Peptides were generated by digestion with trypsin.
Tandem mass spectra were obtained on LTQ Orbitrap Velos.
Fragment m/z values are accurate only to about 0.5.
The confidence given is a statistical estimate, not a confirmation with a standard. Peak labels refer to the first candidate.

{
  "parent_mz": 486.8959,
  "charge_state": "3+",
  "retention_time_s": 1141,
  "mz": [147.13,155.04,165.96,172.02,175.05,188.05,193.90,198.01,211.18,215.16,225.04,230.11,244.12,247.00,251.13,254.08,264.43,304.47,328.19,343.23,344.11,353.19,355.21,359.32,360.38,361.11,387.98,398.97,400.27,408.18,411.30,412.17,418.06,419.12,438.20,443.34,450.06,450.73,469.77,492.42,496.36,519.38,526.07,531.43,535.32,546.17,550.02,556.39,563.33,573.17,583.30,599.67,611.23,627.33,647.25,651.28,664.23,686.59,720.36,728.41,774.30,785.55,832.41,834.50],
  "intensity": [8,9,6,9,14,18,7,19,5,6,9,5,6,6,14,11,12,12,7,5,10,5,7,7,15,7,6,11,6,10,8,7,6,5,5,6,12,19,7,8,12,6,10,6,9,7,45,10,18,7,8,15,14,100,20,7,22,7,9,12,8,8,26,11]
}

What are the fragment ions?
147.13 = y1, 563.33 = y5, 664.23 = y6, 832.41 = y8, 556.39 = b4, 627.33 = b5, 492.42 = b9²⁺, 550.02 = b10²⁺, 599.67 = b11²⁺, 244.12 = y2-H2O, 343.23 = y3-H2O

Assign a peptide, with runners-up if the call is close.
RM[+15.9949]DHAPATSDVDK
ID confidence: 0.98
Not ruled out: none close

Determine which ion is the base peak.
The m/z 627.33 peak is b5, meaning the first 5 residues (RMDHA), charge 1+.

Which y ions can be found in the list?
y1, y5, y6 and y8.

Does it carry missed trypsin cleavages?
Missed after R1; count 1.

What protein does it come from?
40S ribosomal protein S17, putative (CGC20_12800, E9BJZ5), residues 81 to 93.